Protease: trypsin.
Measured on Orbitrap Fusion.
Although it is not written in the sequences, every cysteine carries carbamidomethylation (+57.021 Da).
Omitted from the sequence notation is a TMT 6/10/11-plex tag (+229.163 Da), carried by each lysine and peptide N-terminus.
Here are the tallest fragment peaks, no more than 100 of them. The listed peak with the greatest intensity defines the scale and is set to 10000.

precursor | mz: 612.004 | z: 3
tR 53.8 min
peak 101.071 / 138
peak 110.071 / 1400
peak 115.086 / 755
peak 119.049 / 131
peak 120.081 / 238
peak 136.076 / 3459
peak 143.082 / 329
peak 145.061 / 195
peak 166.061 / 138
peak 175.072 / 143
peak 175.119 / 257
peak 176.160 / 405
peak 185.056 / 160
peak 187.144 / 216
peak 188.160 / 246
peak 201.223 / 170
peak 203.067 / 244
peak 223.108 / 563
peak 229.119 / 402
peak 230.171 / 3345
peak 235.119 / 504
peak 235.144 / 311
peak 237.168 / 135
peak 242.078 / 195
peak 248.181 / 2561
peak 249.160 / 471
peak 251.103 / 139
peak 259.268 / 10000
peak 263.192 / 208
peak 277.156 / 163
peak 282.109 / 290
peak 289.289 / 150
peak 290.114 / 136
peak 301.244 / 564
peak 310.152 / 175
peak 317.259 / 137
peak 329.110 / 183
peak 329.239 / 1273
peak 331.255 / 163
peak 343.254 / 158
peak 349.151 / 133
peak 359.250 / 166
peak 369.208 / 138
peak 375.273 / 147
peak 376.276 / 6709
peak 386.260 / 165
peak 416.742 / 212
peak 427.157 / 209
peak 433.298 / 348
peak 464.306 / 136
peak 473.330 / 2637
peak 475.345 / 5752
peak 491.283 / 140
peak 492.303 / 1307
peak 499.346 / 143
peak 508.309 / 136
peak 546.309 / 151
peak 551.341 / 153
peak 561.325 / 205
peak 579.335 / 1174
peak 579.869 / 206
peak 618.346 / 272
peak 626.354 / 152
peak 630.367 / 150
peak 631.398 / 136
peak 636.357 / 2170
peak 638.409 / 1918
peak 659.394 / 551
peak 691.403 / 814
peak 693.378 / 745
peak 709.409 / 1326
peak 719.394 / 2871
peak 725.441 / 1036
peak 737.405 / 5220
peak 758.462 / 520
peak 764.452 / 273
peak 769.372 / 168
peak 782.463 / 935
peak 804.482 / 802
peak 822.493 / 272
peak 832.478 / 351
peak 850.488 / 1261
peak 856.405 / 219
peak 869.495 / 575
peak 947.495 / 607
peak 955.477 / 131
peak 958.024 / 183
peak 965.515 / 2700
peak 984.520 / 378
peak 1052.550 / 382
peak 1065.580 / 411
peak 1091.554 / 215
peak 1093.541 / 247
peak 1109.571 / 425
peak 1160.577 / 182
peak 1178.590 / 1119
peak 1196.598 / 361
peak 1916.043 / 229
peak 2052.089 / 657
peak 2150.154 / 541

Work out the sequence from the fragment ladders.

Charge 3+ and m/z 612.004 put the neutral mass of the precursor at 1832.990 Da.

The y ions, taken from the C-terminus, build up from water plus a proton (19.018):
y1 376.276: +357.258 = K(+229.16)
y2 475.345: +99.069 = V
y3 638.409: +163.064 = Y
y4 725.441: +87.032 = S
y5 782.463: +57.022 = G
y6 869.495: +87.032 = S
y7 984.520: +115.025 = D
From the end of the y ladder to the whole peptide (MH+): 849.48 = an unassigned stretch

For the b series, read from the N-terminus and start from a proton (1.007):
b1 329.239: +328.232 = V with the terminal +229.16
b2 492.303: +163.064 = Y
b3 579.335: +87.032 = S
b4 636.357: +57.022 = G
b5 737.405: +101.048 = T
b6 850.488: +113.083 = L/I
b7 965.515: +115.027 = D
b8 1052.550: +87.035 = S
b9 1109.571: +57.021 = G
b10 1196.598: +87.027 = S
Gap from the last b ion to MH+ - H2O: 619.39 = an unassigned stretch

VYSGTLDSGSYVK, calculated mass 1832.993 Da, is the peptide that was matched. Caveat: nothing in these steps tells L from I.

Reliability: almost certain
Annotation: {"136.08": "immonium Y", "145.06": "int SG", "175.07": "int DS-CO", "185.06": "int DS-H2O", "203.07": "int DS", "223.11": "int YS-CO", "229.12": "int LD", "230.17": "intact tag", "251.10": "int YS", "301.24": "a1", "329.24": "b1", "359.25": "y1-NH3", "376.28": "y1", "464.31": "a2", "475.35": "y2", "492.30": "b2", "551.34": "a3", "561.33": "b3-H2O", "579.34": "b3", "618.35": "b4-H2O", "636.36": "b4", "638.41": "y3", "709.41": "a5", "719.39": "b5-H2O", "725.44": "y4", "737.41": "b5", "764.45": "y5-H2O", "782.46": "y5", "822.49": "a6", "832.48": "b6-H2O", "850.49": "b6", "869.50": "y6", "965.52": "b7", "984.52": "y7", "1052.55": "b8", "1091.55": "b9-H2O", "1109.57": "b9", "1178.59": "b10-H2O", "1196.60": "b10"}